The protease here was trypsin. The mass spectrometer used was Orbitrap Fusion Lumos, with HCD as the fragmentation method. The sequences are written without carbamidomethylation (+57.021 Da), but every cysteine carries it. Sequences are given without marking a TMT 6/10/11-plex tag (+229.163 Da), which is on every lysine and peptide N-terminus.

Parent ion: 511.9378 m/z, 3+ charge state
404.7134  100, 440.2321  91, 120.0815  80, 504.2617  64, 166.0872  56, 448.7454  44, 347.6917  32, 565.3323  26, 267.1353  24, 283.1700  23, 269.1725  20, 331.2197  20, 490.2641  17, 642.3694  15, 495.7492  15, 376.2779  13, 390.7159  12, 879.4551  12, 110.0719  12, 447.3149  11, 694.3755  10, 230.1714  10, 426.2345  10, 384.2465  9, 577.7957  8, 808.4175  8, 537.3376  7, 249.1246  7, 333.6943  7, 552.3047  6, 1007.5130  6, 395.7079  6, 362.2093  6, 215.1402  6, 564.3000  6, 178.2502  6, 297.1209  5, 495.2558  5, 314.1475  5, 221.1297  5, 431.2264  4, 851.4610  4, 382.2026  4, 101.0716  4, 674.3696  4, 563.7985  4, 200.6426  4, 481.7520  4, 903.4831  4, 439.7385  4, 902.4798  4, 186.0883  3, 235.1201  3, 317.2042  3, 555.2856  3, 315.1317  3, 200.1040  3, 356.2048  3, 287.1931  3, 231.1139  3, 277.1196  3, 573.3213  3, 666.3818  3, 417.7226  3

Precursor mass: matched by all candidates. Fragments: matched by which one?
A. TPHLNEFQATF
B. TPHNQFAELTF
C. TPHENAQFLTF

C, which is TPHENAQFLTF. Looking at matched b and y ions, we get 5 for A, 6 for B and 14 for C.

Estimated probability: 99%
Marked peaks: 101.0716 is imm(Q), 110.0719 is imm(H), 120.0815 is imm(F), 166.0872 is y1, 186.0883 is int. NA, 200.1040 is int. AQ, 215.1402 is int. LT, 230.1714 is cleaved tag, 235.1201 is int. PH, 249.1246 is y2-H2O, 267.1353 is y2, 283.1700 is b3²⁺, 297.1209 is int. ENA-H2O, 314.1475 is int. NAQ, 315.1317 is int. ENA, 331.2197 is b1, 347.6917 is b4²⁺, 362.2093 is y3-H2O, 395.7079 is b5-H2O²⁺, 404.7134 is b5²⁺, 431.2264 is b6-H2O²⁺, 440.2321 is b6²⁺, 495.2558 is b7-H2O²⁺, 495.7492 is b7-NH3²⁺, 504.2617 is b7²⁺, 537.3376 is a3, 565.3323 is b3, 577.7957 is b8²⁺, 666.3818 is a4, 694.3755 is b4, 808.4175 is b5, 851.4610 is a6, 879.4551 is b6, 1007.5130 is b7